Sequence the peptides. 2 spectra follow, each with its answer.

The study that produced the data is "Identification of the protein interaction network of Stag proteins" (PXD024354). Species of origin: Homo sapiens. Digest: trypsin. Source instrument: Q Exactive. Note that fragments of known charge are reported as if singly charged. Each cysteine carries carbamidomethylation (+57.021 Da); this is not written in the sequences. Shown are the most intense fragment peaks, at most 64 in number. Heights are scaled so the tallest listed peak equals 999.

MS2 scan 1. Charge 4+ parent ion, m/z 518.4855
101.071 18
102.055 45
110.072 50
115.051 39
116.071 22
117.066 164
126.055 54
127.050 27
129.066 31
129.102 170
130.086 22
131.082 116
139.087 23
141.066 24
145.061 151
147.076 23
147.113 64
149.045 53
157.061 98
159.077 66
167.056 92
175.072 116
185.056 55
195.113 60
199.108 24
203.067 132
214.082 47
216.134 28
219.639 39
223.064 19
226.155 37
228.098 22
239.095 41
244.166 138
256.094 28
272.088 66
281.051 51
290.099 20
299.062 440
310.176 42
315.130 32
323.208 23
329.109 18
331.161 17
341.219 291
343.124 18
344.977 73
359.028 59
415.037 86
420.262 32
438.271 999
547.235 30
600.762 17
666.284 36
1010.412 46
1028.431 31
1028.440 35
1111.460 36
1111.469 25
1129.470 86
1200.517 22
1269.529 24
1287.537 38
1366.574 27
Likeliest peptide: GSSDSATSQEHSESKDPPPK [90%]
Molecular formula: C83H131N25O37
Calculated mass: 2069.9138 Da
Mass error: -0.4 ppm
From protein: AF4/FMR2 family member 1 (AFF1, P51825)
Ions assigned:
| m/z | ion |
|---|---|
| 438.271 | y4+ |
| 341.219 | y3+ |
| 129.102 | y1-H2O+ |
| 117.066 | a2+ |
| 145.061 | b2+ |
| 244.166 | y2+ |
| 203.067 | SD internal |
| 131.082 | SA-CO internal |
| 175.072 | SS internal |
| 157.061 | SS-H2O internal |
| 272.088 | SSD-H2O internal |
| 159.077 | SA internal |
| 147.113 | y1+ |
| 195.113 | PP internal |
| 185.056 | SD-H2O internal |
| 110.072 | imm. H |
| 214.082 | b3-H2O+ |
| 102.055 | imm. E |
| 219.639 | y4++ |
| 226.155 | y2-H2O+ |
| 420.262 | y4-H2O+ |
| 216.134 | SK internal |
| 127.050 | b2-H2O+ |
| 141.066 | SA-H2O internal |
| 323.208 | y3-H2O+ |
| 147.076 | SS-CO internal |
| 130.086 | y1-NH3+ |
| 290.099 | SSD internal |
| 329.109 | b4-H2O+ |
| 101.071 | imm. Q |
| 331.161 | SKD internal |

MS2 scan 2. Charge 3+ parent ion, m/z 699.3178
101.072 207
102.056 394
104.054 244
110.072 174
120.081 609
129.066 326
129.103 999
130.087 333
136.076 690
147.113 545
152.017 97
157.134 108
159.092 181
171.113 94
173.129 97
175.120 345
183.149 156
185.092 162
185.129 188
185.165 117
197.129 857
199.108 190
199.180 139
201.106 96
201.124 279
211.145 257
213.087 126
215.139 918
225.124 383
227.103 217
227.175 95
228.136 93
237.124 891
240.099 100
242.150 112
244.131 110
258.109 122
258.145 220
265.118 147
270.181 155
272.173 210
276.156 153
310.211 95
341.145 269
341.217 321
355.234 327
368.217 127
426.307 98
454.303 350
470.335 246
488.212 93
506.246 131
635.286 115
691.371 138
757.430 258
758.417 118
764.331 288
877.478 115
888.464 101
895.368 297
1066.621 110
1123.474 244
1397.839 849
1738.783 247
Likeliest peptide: EIDPENFKDIMEETEEK [99%]
Molecular formula: C89H138N20O36S
Calculated mass: 2094.9303 Da
Mass error: +0.6 ppm
From protein: Small subunit processome component 20 homolog (UTP20, O75691)
Ions assigned:
| m/z | ion |
|---|---|
| 129.103 | y1-H2O+ |
| 215.139 | a2+ |
| 120.081 | imm. F |
| 147.113 | y1+ |
| 102.056 | a1+ |
| 225.124 | b2-H2O+ |
| 130.087 | y1-NH3+ |
| 895.368 | y7+ |
| 764.331 | y6+ |
| 341.145 | PEN internal |
| 1738.783 | y14+ |
| 1123.474 | y9+ |
| 104.054 | imm. M |
| 258.145 | y2-H2O+ |
| 276.156 | y2+ |
| 506.246 | y4+ |
| 635.286 | y5+ |
| 488.212 | PENF internal |